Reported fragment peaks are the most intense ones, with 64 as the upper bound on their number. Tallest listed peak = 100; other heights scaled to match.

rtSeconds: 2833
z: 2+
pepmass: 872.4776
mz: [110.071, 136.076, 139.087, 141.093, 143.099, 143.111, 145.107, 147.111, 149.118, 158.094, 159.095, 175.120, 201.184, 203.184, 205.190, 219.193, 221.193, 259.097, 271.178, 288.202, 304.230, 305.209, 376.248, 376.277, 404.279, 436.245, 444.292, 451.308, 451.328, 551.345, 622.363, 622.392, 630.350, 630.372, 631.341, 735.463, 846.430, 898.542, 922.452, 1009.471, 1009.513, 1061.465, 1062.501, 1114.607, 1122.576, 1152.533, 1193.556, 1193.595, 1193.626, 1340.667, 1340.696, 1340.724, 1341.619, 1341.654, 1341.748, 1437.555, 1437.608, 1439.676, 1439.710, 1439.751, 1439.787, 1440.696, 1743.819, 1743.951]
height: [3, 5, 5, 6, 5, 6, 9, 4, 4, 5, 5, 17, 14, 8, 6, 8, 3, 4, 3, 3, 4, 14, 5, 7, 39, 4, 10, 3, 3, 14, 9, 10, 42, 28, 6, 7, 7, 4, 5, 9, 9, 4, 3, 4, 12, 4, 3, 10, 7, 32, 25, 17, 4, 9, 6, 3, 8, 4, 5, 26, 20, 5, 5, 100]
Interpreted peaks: 175.12 is y1 +R; 288.20 is y2 +L; 444.29 is y4 +GV; 630.35 is y6 +GE; 846.43 is y8 +TD; 1009.51 is y9 +Y; 1122.58 is y10 +L; 1193.63 is y11 +A; 1340.70 is y12 +F; 404.28 is b1 +[iTRAQ8plex]-V; 551.35 is b2 +F; 622.39 is b3 +A; 735.46 is b4 +L; 898.54 is b5 +Y; 1114.61 is b7 +TD; 158.09 is y1-NH3; 271.18 is y2-NH3; 1743.95 is precursor; 136.08 is Y immonium; 305.21 is cleaved tag
Candidate sequences:
* [iTRAQ8plex]-VFALYTDGEGVLR (confidence 99%)
Modified residues: an iTRAQ 8-plex tag on the N-terminus
Formula: C73[13C]7H126N19[15N]O23
Bond coverage: 9 of 12
Organism: Felis catus
Observed mass: 1742.941 Da
Order taken from the database: T6-D7, G8-E9, G10-V11

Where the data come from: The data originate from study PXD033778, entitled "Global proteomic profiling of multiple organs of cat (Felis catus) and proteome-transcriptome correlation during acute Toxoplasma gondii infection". Source species: Felis catus. Sample details: time: 7 days post-infection. The peptides come from proteins digested with trypsin. Measurements were performed with TripleTOF 5600 as the instrument.